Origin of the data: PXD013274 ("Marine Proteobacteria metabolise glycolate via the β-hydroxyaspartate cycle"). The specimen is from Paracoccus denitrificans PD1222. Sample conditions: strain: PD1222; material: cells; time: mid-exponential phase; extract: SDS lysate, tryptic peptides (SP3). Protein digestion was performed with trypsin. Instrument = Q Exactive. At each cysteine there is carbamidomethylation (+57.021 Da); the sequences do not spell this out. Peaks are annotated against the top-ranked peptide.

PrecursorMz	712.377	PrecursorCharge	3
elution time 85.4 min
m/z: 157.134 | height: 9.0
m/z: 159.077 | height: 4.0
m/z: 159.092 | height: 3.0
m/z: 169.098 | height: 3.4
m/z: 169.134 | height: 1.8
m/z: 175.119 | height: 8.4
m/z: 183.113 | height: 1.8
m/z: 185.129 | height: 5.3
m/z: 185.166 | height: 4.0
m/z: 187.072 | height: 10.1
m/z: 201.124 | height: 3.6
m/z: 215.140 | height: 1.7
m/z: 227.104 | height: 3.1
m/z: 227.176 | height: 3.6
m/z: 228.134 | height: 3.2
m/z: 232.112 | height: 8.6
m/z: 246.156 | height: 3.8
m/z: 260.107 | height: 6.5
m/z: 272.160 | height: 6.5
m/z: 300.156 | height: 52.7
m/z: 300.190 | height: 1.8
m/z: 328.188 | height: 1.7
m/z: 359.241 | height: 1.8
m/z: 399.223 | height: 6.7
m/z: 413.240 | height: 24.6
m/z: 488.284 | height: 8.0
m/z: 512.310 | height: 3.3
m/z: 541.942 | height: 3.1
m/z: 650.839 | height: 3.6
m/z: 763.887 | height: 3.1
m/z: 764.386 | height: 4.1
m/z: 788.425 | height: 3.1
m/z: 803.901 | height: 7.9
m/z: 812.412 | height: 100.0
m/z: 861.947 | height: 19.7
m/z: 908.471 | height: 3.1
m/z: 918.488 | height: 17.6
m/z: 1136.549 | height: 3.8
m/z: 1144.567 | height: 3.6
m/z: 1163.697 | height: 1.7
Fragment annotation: {"y1+ +R": 175.119, "y2+ +A": 246.156, "y3+ +I": 359.241, "y4+ +E": 488.284, "y10+": 1144.567, "y11++ +R": 650.839, "y13++ +PE": 763.887, "y14++ +P": 812.412, "y15++ +V": 861.947, "b2+ +DA": 187.072, "b3+ +I": 300.156, "b4+ +L": 413.240, "b5+ +V": 512.310, "y14-NH3++": 803.901, "a2+": 159.077, "a3+": 272.160, "int. AI-CO": 157.134, "int. AI": 185.129, "int. PE": 227.104, "int. IL": 227.176, "y13++ iso1": 764.386}
Candidates, best first:
  DAILVPPERPEIMADEIAR (99%)
Mods: none
Elemental formula: C93H155N25O30S
Bonds covered: 11 of 18
Source protein: Glycosyl transferase, group 1 (Pden_2192, A1B440)
Location: 369-387
Observed mass: 2134.109 Da